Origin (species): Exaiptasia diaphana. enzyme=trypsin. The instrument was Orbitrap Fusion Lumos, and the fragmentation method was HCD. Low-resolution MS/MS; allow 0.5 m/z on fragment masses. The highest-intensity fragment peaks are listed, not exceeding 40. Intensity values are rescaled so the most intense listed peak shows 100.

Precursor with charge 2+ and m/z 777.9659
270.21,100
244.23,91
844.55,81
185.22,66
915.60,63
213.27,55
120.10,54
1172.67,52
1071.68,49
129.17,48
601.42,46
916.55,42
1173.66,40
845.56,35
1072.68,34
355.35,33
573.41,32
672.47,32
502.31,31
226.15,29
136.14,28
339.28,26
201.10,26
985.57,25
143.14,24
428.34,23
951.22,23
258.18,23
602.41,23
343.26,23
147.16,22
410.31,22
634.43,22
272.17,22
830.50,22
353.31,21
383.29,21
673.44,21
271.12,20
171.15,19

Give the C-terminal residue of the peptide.
Lysine [K].

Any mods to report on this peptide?
Negative.

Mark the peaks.
y1 (147.16), y2 (244.23), y3 (343.26), y6 (634.43), y8 (844.55), y9 (915.60), y11 (1071.68), y12 (1172.67), b2 (213.27), b3 (270.21), b4 (383.29), y1-18 (129.17), y2-18 (226.15), a2 (185.22), a4 (355.35), imm Y (136.14), y8 13C (845.56), y9 13C (916.55), y11 13C (1072.68), y12 13C (1173.66)

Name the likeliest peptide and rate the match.
#1 VLGLTGVAPIGAYVPK: near certain

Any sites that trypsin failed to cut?
Zero missed sites.

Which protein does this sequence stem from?
Uncharacterized protein (A0A913YK56), residues 2244 to 2259.

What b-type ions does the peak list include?
b2, b3 and b4.